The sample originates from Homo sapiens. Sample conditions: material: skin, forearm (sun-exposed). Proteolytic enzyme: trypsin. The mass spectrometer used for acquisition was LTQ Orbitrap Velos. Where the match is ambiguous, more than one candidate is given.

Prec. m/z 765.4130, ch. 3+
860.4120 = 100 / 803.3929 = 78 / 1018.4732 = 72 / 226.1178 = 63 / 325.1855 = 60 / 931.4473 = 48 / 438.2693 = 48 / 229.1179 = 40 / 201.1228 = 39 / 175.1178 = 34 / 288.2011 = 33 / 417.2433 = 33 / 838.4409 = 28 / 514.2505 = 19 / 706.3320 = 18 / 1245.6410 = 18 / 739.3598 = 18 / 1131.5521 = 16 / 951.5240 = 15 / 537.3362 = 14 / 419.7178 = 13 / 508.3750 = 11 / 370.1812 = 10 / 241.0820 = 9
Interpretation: VEEGVPQVLVLISAGPSSDEIR
How sure: firm
Elemental formula: C100H168N26O35 | Share of listed intensity explained: 93% | Protein match: Collagen alpha-3(VI) chain (COL6A3, P12111) | Protein positions: 342-363 | Residues the ladder does not order: V1-E2, E3-V5, P6-Q7, V10-L11, S17-D19
What each peak is: y1 +R 175.1178 | y2 +I 288.2011 | y3 +E 417.2433 | y6 +SSD 706.3320 | y7 +P 803.3929 | y8 +G 860.4120 | y9 +A 931.4473 | y10 +S 1018.4732 | y11 +I 1131.5521 | b2 +VE 229.1179 | b5 +EGV 514.2505 | b7 +PQ 739.3598 | b8 +V 838.4409 | b9 +L 951.5240 | a2 201.1228 | int. PQ 226.1178 | int. VPQ 325.1855 | int. PQVL 438.2693 | int. PQVLV 537.3362